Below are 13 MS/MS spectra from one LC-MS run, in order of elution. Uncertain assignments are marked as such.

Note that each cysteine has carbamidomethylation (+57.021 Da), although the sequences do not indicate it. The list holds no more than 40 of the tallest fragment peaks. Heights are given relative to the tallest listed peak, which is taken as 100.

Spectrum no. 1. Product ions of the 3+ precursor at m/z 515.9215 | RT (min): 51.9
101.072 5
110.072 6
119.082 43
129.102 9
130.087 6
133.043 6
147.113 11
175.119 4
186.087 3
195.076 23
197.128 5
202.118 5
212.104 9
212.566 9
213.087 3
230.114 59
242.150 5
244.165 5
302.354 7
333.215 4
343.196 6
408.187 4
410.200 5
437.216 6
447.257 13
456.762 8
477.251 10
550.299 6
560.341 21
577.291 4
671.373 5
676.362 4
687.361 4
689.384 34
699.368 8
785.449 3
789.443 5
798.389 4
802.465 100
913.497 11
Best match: [+27.9949]-ASIHLHCPEGATPK
Certainty: very low, 30%
Other candidates: AS[+27.9949]IHLHCPEGATPK - very low, 5%
Same sequence; the site is what is uncertain.
Observed mass: 1544.743 Da
Labelled peaks (best match): imm(H) = 110.07 | y1-H2O = 129.10 | y1-NH3 = 130.09 | imm(C(cam)) = 133.04 | y1 = 147.11 | y2 = 244.17 | b4 = 437.22 | b5 = 550.30 | b6 = 687.36 | y7 = 699.37

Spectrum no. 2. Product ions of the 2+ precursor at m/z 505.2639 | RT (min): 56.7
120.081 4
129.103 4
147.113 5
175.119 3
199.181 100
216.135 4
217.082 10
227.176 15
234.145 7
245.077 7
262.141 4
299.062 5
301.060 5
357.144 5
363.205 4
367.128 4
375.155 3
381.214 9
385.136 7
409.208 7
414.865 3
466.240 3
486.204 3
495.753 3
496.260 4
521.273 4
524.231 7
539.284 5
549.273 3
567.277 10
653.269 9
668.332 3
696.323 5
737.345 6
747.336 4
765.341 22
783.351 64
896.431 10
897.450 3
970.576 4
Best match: LISEGT[+27.9949]FSK
Certainty: low, 55%
Other candidates: LIS[+27.9949]EGTFSK - very low, 25%
Same sequence; the site is what is uncertain.
Protein's organism: Saccharomyces cerevisiae; Observed mass: 1008.513 Da
Labelled peaks (best match): imm(F) = 120.08 | y1-H2O = 129.10 | y1 = 147.11 | a2 = 199.18 | y2-H2O = 216.14 | int. SE = 217.08 | b2 = 227.18 | y2 = 234.15 | y3-H2O = 363.21 | y3 = 381.21 | parent-H2O^2+ = 496.26 | y5-H2O = 549.27 | y5 = 567.28 | y6 = 696.32 | y7-H2O = 765.34 | y7 = 783.35 | y8 = 896.43

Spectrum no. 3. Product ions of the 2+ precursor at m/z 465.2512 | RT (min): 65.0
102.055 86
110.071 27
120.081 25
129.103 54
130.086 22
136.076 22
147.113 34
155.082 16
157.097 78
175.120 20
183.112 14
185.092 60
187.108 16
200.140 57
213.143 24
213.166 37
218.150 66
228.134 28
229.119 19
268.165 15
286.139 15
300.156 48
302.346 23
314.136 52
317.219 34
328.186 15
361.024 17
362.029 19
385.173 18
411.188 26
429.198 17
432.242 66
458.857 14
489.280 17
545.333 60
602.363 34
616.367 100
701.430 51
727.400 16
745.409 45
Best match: [+27.9949]-GVEAIDVAK
Certainty: high, 90%
Formula: C40H68N10O15; Intensity explained: 68%; Protein's organism: Saccharomyces cerevisiae; Observed mass: 928.488 Da; Residues whose order the peaks leave open: G1-V2
Labelled peaks: imm(E) = 102.06 | y1-H2O = 129.10 | y1-NH3 = 130.09 | y1 = 147.11 | a2 = 157.10 | b2 = 185.09 | y2-H2O = 200.14 | y2 = 218.15 | int. VE = 229.12 | a3 = 286.14 | int. VEA = 300.16 | b3 = 314.14 | y3 = 317.22 | int. IDV = 328.19 | b4 = 385.17 | int. EAID = 429.20 | y4 = 432.24 | y5 = 545.33 | y6 = 616.37 | y7-H2O = 727.40 | y7 = 745.41

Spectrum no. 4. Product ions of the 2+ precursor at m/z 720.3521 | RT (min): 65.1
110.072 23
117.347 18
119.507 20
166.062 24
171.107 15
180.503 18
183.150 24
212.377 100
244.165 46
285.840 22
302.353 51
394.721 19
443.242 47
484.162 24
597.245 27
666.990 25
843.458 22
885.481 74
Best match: [+27.9949]-HSCAILNDVGTPK
Certainty: low, 40%
Observed mass: 1438.690 Da
Labelled peaks: imm(H) = 110.07 | b1 = 166.06 | y2 = 244.17 | b4 = 484.16 | b5 = 597.25 | y8 = 843.46

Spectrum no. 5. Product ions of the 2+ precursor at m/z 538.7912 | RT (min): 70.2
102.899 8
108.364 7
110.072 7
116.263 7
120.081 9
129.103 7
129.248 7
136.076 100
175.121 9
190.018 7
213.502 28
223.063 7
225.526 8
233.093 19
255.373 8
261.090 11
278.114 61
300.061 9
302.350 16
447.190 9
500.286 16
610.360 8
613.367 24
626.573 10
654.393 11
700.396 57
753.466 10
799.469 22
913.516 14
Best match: YNVSIIS[+27.9949]PR
Certainty: high, 85%
Formula: C48H77N13O15; Intensity explained: 62%; Protein's organism: Saccharomyces cerevisiae; Observed mass: 1075.568 Da; Residues whose order the peaks leave open: I6-P8
Labelled peaks: imm(Y) = 136.08 | y1 = 175.12 | b2-NH3 = 261.09 | b2 = 278.11 | b4-NH3 = 447.19 | y4 = 500.29 | y5 = 613.37 | y6 = 700.40 | y7 = 799.47 | y8 = 913.52

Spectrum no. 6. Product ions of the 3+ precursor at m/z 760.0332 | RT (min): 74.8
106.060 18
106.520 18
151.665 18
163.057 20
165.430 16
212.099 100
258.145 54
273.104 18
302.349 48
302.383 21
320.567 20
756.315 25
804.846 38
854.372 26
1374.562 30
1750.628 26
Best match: SGLVLSLPHGYDGQGPEHS[+27.9949]SGR
Certainty: very low, 20%
Other candidates: SGLVLSLPHGYDGQGPEHSS[+27.9949]GR - very low, 20%
Same sequence; the site is what is uncertain.
Observed mass: 2277.078 Da
Labelled peaks (best match): b3 = 258.15 | y14^2+ = 756.32 | y15^2+ = 804.85 | y8 = 854.37 | y13 = 1374.56

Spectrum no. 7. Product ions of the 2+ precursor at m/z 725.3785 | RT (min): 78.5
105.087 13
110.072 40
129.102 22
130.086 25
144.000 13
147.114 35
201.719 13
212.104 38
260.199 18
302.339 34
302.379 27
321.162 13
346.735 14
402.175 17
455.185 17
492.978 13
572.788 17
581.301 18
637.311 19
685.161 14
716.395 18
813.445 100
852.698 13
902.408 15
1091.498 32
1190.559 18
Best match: [+27.9949]-FLPNHPGGQDVIK
Certainty: high, 85%
Formula: C66H100N18O19; Intensity explained: 65%; Protein's organism: Saccharomyces cerevisiae; Observed mass: 1448.742 Da; Residues whose order the peaks leave open: F1-L2, P3-H5, G7-D10
Labelled peaks: imm(H) = 110.07 | y1-H2O = 129.10 | y1-NH3 = 130.09 | y1 = 147.11 | int. PN = 212.10 | y2 = 260.20 | y11-NH3^2+ = 572.79 | y11^2+ = 581.30 | b5 = 637.31 | y7 = 716.40 | y8 = 813.45 | b10 = 1091.50 | b11 = 1190.56

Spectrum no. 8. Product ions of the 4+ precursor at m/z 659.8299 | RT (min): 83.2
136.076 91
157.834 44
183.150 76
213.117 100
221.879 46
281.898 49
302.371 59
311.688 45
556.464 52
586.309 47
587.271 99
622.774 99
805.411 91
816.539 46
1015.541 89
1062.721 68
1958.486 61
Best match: [+27.9949]-HAVLHDQQSEAIYTPLSTLNNEK
Certainty: very low, 30%
Observed mass: 2635.290 Da
Labelled peaks: imm(Y) = 136.08 | b5 = 586.31 | b10^2+ = 587.27 | b11^2+ = 622.77 | y7 = 805.41 | y9 = 1015.54

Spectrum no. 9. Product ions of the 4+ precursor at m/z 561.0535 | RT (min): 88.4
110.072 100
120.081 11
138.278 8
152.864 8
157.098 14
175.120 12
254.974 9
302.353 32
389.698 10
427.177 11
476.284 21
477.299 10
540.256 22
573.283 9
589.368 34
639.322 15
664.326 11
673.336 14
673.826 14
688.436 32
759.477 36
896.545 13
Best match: [+27.9949]-NFHLVHPSANISHAVLSTIR
Certainty: high, 85%
Formula: C100H157N31O28; Intensity explained: 76%; Protein's organism: Saccharomyces cerevisiae; Observed mass: 2240.185 Da; Residues whose order the peaks leave open: N1-H3, H6-N10, I11-S12, S17-I19
Labelled peaks: imm(H) = 110.07 | imm(F) = 120.08 | y1 = 175.12 | b3 = 427.18 | y4 = 476.28 | b4 = 540.26 | b10^2+ = 573.28 | y5 = 589.37 | b5 = 639.32 | b12-H2O^2+ = 664.33 | b12^2+ = 673.34 | y6 = 688.44 | y7 = 759.48 | y8 = 896.55

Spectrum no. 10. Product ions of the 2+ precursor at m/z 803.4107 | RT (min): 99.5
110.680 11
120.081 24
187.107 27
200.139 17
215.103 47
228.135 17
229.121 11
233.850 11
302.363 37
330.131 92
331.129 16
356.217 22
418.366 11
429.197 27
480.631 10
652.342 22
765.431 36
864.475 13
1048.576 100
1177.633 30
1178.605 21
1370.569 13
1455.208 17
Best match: [+27.9949]-SVDVEPSVLYSNLR
Certainty: very low, 25%
Other candidates: S[+27.9949]VDVEPSVLYSNLR - very low, 10%
Same sequence; the site is what is uncertain.
Observed mass: 1604.807 Da
Labelled peaks (best match): a2 = 187.11 | int. NL-CO = 200.14 | b2 = 215.10 | int. NL = 228.14 | int. VE = 229.12 | b3 = 330.13 | b4 = 429.20 | y5 = 652.34 | y6 = 765.43 | y9 = 1048.58 | y10 = 1177.63

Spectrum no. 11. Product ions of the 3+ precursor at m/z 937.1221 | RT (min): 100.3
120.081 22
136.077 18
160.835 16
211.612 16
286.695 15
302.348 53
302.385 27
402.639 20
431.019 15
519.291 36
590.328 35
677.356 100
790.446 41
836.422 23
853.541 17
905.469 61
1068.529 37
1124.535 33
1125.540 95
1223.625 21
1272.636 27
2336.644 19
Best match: VGDLTMAHEGIVGGAEFGYDISAGSISR
Certainty: high, 90%
Formula: C121H189N33O42S; Intensity explained: 70%; Protein's organism: Saccharomyces cerevisiae; Observed mass: 2808.344 Da; Residues whose order the peaks leave open: V1-I11, G13-E16, G24-R28
Labelled peaks: imm(F) = 120.08 | imm(Y) = 136.08 | y5 = 519.29 | y6 = 590.33 | y7 = 677.36 | y8 = 790.45 | y9 = 905.47 | y10 = 1068.53 | b11 = 1124.54 | y11 = 1125.54 | b12 = 1223.63 | y12 = 1272.64

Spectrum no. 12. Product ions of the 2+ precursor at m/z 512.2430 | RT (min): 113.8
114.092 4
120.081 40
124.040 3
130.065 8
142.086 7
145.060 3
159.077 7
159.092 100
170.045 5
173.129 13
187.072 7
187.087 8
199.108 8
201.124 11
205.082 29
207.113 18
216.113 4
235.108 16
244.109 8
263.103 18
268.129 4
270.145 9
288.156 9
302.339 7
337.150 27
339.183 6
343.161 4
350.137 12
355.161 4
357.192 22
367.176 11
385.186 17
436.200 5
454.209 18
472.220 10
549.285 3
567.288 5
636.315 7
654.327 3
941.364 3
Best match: [+27.9949]-LGWSLSFDA
Certainty: high, 85%
Formula: C48H66N10O15; Intensity explained: 79%; Protein's organism: Saccharomyces cerevisiae; Observed mass: 1022.471 Da; Residues whose order the peaks leave open: L5-F7, D8-A9
Labelled peaks: a1 = 114.09 | imm(F) = 120.08 | b1 = 142.09 | imm(W) = 159.09 | int. SL-CO = 173.13 | y2-H2O = 187.07 | b2 = 199.11 | int. SL = 201.12 | y2 = 205.08 | int. SF-CO = 207.11 | int. GW-CO = 216.11 | int. SF = 235.11 | int. GW = 244.11 | int. FD = 263.10 | int. SLS-H2O = 270.15 | int. SLS = 288.16 | int. SFD = 350.14 | a3 = 357.19 | b3-H2O = 367.18 | b3 = 385.19 | b4-H2O = 454.21 | b4 = 472.22 | b5-H2O = 567.29 | b6-H2O = 654.33

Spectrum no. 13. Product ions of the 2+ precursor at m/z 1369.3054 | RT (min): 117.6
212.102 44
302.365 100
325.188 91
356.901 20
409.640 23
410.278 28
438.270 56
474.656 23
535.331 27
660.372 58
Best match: not identified
Observed mass: 2736.596 Da

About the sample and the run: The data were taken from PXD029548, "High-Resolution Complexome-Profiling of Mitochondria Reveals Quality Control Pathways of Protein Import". The biological source of the sample is Saccharomyces cerevisiae. Complexome profiling of yeast mitochondria: digitonin-solubilised mitochondrial protein assemblies were separated by blue native gel electrophoresis, the gel lane was cryo-sliced into 0.3 mm slices and each slice was analysed by quantitative LC-MS to build abundance-mass profiles for the mitochondrial proteome. The profiles were used to find assemblies and quality-control factors at the protein import gate. Sample conditions: material: isolated mitochondria; extract: digitonin-solubilised protein complexes, blue native gel slice; fraction: gel slice 113. The protein sample was treated with trypsin for digestion. Acquisition was done on Orbitrap Exploris 480.